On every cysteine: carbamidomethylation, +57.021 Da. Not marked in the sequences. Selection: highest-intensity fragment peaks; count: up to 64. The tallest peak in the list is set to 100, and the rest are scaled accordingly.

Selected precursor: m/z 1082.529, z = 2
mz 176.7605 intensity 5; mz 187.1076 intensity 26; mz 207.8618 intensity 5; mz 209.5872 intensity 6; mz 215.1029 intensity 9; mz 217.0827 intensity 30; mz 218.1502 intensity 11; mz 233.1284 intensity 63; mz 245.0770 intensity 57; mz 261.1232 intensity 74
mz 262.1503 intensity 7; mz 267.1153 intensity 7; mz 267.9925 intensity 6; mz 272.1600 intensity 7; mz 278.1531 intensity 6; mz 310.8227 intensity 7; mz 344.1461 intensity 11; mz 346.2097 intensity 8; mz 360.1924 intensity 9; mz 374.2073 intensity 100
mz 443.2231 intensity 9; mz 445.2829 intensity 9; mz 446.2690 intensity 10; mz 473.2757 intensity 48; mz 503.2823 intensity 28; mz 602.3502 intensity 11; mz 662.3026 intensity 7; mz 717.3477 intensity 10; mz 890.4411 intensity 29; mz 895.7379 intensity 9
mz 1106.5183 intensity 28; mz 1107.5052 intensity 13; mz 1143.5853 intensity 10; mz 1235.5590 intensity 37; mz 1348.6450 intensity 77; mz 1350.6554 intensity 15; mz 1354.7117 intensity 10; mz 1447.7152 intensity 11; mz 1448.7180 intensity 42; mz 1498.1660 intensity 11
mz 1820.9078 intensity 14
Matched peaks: 218.1502 y2 +AK | 503.2823 y5 +GDI | 602.3502 y6 +V | 890.4411 y8 +CQ | 1106.5183 y10 +TD | 1235.5590 y11 +E | 1348.6450 y12 +L | 1447.7152 y13 +V | 1820.9078 y16 +PYL | 245.0770 b2 +DE | 344.1461 b3 +V | 717.3477 b6 +PYL | 217.0827 a2 | 233.1284 internal PY-CO | 261.1232 internal PY | 360.1924 internal VPY | 374.2073 internal PYL | 473.2757 internal VPYL | 1107.5052 y10+i
First choice: DEVPYLVLETDCQVGDIAK
ID confidence: 99%
Modifications: only the fixed ones; Formula: C94H150N22O34S; Explained intensity: 74%; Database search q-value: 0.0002

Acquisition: Sample conditions: organism: Helicobacter pylori. The peptides result from digestion with trypsin.